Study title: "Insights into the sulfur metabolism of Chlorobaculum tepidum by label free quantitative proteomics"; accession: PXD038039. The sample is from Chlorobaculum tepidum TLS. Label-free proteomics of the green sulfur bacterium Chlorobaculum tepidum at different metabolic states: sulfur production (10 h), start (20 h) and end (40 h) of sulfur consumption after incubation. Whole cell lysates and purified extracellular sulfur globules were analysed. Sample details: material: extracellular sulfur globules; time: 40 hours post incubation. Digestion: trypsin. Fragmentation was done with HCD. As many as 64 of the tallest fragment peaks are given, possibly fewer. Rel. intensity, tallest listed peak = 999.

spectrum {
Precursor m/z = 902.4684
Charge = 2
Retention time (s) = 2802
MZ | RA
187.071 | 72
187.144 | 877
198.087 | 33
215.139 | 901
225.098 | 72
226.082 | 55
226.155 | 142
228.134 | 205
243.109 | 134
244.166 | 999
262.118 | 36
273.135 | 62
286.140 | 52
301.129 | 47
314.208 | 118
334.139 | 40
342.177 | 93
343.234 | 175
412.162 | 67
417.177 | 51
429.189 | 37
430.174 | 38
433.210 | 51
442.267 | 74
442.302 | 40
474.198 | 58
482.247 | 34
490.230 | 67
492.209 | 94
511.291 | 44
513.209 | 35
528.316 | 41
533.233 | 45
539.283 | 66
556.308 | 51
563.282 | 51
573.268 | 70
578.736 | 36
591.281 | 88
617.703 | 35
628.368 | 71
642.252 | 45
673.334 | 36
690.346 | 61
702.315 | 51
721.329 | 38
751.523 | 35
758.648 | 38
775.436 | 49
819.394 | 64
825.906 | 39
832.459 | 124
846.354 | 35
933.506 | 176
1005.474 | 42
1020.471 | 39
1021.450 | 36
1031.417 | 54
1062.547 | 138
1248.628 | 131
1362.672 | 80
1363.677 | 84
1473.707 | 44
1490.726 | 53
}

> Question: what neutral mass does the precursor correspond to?
Result 1802.922 Da; calc: (m/z − 1.00728) × 2.

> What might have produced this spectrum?
TLVQNWETGFGEVVPK, 99%

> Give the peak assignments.
244.17  y2+
343.23  y3+
442.30  y4+
628.37  y6+
775.44  y7+
832.46  y8+
933.51  y9+
1062.55  y10+
1248.63  y11+
1362.67  y12+
1490.73  y13+
215.14  b2+
314.21  b3+
442.27  b4+
556.31  b5+
226.16  y2-H2O+
1473.71  y13-NH3+
539.28  b5-NH3+
187.14  a2+
528.32  a5+
187.07  int(GE)
228.13  int(VQ)
243.11  int(QN)
262.12  int(GFG)
273.14  int(NW-CO)
286.14  int(GEV)
301.13  int(NW)
334.14  int(FGE)
342.18  int(VQN)
412.16  int(NWE-H2O)
417.18  int(WET)
429.19  int(QNW)
430.17  int(NWE)
433.21  int(FGEV)
474.20  int(WETG)
1363.68  y12+ 13C

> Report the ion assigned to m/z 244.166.
For m/z 244.166, the assignment is y2+: the last 2 residues (PK), charge 1+.

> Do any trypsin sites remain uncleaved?
Count: 0.